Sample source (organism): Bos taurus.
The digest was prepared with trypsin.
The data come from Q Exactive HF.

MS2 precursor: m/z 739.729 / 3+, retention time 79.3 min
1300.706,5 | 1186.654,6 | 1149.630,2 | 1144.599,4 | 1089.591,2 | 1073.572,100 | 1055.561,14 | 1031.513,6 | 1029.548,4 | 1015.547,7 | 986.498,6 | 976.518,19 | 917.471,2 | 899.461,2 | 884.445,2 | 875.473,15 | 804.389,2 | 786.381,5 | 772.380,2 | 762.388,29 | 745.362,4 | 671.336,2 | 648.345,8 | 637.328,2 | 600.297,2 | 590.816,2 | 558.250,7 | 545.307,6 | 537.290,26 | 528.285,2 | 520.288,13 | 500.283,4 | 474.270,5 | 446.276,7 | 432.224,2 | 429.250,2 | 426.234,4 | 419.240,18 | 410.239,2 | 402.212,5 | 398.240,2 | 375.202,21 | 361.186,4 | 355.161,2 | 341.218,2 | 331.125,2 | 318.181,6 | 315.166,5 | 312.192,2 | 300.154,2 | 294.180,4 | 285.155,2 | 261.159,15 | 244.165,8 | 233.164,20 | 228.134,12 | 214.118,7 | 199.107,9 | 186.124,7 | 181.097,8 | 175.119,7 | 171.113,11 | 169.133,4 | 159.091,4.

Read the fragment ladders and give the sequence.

The precursor, m/z 739.729 with charge state 3+, has neutral mass 2216.165 Da.

From a start of water plus a proton (19.018), the y ions read from the C-terminal end:
y1 175.119: +156.101 = R
y3 419.240: +244.121 = a gap consistent with F + P, or L/I + M
y4 520.288: +101.048 = T
y5 648.345: +128.057 = Q
y6 762.388: +114.043 = N
y7 875.473: +113.085 = L/I
y8 976.518: +101.045 = T
y9 1073.572: +97.054 = P
y10 1186.654: +113.082 = L/I
y11 1300.706: +114.052 = N
Last y -> MH+ (whole peptide): 916.47 = an open gap

b series, read from the N-terminus, starting from a proton (1.007):
b2 261.159: +260.152 = a gap consistent with F + L/I
b3 375.202: +114.043 = N
b4 474.270: +99.068 = V
b5 545.307: +71.037 = A
b(n) 804.389: +259.082 = a gap consistent with C(+57.02) + V, or M + Q
b(n) 917.471: +113.082 = L/I
b(n) 1031.513: +114.042 = N
b(n) 1144.599: +113.086 = L/I

Partial sequence: <gap 260.152>NVA<gap 259.082>LNLPTLNQT<gap 244.121>R. Mass does not tell L from I, so L stands for either.

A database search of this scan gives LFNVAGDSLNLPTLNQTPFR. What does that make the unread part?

260.152 = LF (calculated 260.152)
259.082 = GDS (calculated 259.080)
244.121 = PF (calculated 244.121)
Peptide mass: 2216.159 Da (calculated).

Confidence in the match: 99%
Peak labels:
171.11,VA internal
175.12,y1
181.10,PT-H2O internal
186.12,NV-CO internal
199.11,PT internal
214.12,NV internal
228.13,LN internal
233.16,a2
261.16,b2
285.16,NVA internal
294.18,LPT-H2O internal
312.19,LPT internal
315.17,SLN internal
331.13,AGDS internal
341.22,LNL internal
361.19,FNV internal
375.20,b3
402.21,y3-NH3
419.24,y3
426.23,NLPT internal
432.22,FNVA internal
446.28,a4
474.27,b4
520.29,y4
528.29,b5-NH3
537.29,y9(2+)
545.31,b5
648.35,y5
745.36,y6-NH3
762.39,y6
786.38,b8-H2O
804.39,b8
875.47,y7
899.46,b9-H2O
917.47,b9
976.52,y8
1031.51,b10
1055.56,y9-H2O
1073.57,y9
1144.60,b11
1186.65,y10
1300.71,y11